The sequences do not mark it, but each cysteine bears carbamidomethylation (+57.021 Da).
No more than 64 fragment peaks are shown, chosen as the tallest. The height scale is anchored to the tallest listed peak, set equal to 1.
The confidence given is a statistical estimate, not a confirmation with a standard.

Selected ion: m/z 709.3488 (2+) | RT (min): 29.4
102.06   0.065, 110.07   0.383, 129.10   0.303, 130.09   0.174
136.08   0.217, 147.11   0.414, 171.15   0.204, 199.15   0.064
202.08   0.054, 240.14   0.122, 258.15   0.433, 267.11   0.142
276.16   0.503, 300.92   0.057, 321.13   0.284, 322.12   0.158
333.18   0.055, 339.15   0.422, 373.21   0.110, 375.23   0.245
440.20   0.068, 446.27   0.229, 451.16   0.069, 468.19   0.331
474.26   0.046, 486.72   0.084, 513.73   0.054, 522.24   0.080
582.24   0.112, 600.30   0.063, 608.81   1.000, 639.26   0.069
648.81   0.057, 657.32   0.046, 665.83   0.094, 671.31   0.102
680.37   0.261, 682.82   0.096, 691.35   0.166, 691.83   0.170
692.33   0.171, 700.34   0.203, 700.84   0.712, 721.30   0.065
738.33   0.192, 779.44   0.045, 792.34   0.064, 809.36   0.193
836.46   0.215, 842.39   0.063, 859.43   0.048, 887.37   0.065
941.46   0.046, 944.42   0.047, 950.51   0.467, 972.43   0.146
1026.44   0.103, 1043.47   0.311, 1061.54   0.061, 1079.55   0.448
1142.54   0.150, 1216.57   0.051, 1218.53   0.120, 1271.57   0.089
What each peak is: 147.11 [y1], 276.16 [y2], 375.23 [y3], 446.27 [y4], 680.37 [y6], 779.44 [y7], 836.46 [y8], 950.51 [y9], 1079.55 [y10], 608.81 [y11++], 665.83 [y12++], 202.08 [b2], 339.15 [b3], 468.19 [b4], 582.24 [b5], 639.26 [b6], 738.33 [b7], 809.36 [b8], 972.43 [b9], 486.72 [b9++], 1043.47 [b10], 522.24 [b10++], 1142.54 [b11], 1271.57 [b12], 129.10 [y1-H2O], 130.09 [y1-NH3], 258.15 [y2-H2O], 1061.54 [y10-H2O], 600.30 [y11-NH3++], 657.32 [y12-NH3++], 321.13 [b3-H2O], 322.12 [b3-NH3], 451.16 [b4-NH3], 721.30 [b7-NH3], 792.34 [b8-NH3], 1026.44 [b10-NH3], 513.73 [b10-NH3++], 440.20 [a4], 700.34 [precursor-H2O++], 700.84 [precursor-NH3++], 267.11 [internal-HE], 102.06 [immonium E], 110.07 [immonium H], 136.08 [immonium Y]
Possible sequences:
#1 SNHENGVAYAVEK - 99%
PTMs: none
Formula: C60H92N18O22
Calculated monoisotopic mass: 1416.6634 Da
Intensity explained: 84%
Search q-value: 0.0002
Protein match: Sugar-phosphatase (yidA, A0AAW9JXU7)
Species: Carnobacterium maltaromaticum
Precursor neutral mass: 1416.683 Da
Order taken from the database: none

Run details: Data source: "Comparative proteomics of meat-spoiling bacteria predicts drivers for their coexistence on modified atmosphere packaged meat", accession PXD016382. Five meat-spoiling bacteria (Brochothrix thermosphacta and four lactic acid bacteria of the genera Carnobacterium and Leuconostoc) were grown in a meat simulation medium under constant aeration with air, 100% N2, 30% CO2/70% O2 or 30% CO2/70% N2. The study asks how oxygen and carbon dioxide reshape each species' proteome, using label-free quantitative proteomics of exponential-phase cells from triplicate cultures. The proteins underwent trypsin digestion. Peptides were fragmented with HCD and the spectra were recorded on Q Exactive HF-X.